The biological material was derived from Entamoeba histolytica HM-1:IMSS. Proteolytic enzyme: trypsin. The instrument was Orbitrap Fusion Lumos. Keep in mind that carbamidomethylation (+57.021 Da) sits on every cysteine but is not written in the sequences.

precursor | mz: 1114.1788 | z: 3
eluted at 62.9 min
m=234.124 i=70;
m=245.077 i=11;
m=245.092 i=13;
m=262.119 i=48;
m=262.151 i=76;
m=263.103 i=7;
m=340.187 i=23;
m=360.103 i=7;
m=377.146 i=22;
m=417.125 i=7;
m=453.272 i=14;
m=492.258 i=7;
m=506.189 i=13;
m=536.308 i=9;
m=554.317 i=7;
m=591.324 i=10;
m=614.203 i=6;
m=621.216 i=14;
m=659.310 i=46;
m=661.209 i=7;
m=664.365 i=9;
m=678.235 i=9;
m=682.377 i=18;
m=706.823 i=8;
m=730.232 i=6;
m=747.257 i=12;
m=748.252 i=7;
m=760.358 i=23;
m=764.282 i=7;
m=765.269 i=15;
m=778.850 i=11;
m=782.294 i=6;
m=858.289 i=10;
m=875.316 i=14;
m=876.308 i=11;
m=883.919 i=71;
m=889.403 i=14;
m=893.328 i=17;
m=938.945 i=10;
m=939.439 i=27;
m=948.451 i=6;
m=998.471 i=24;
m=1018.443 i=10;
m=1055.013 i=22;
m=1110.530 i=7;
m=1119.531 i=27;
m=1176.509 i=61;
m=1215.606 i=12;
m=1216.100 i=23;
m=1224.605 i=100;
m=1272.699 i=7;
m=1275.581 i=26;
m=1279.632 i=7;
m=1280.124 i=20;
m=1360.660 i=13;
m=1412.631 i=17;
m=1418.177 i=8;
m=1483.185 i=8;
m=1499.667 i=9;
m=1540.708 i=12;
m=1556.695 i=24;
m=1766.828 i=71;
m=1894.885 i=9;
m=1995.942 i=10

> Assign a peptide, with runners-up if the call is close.
NFDEDGSQPIELTQPLGSHVGTEETPANDSR (almost certain)

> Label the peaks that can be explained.
a2 234.12
internal-DE 245.08
b2-NH3 245.09
b2 262.12
y2 262.15
internal-FD 263.10
internal-PIE 340.19
internal-DED 360.10
b3 377.15
internal-DEDG 417.13
internal-PIEL 453.27
internal-PLGSH 492.26
b4 506.19
internal-PIELT 554.32
internal-PLGSHV 591.32
b5 621.22
y6 659.31
b6-NH3 661.21
b6 678.24
internal-PIELTQ 682.38
y13^2 706.82
b7-H2O 747.26
y7 760.36
b7 765.27
y15^2 778.85
b8-H2O 875.32
b8-NH3 876.31
y17^2 883.92
y8 889.40
b8 893.33
y18-H2O^2 938.95
y18-NH3^2 939.44
y19^2 998.47
y9 1018.44
y20^2 1055.01
y21-H2O^2 1110.53
y21^2 1119.53
y11 1176.51
y23-H2O^2 1215.61
y23-NH3^2 1216.10
y23^2 1224.61
y12 1275.58
y24-H2O^2 1279.63
y24-NH3^2 1280.12
y26^2 1360.66
y13 1412.63
y27^2 1418.18
y14 1499.67
y15 1556.70
y17 1766.83
y18 1894.89
y19 1995.94

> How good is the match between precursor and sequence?
Error in ppm: +0.5 (calculated m/z 1114.1782).

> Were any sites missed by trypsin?
Missed sites: 0.

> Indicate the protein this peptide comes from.
Uncharacterized protein (EHI_161930, C4M6N6), residues 245 to 275.

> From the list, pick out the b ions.
b2, b3, b4, b5, b6, b7 and b8.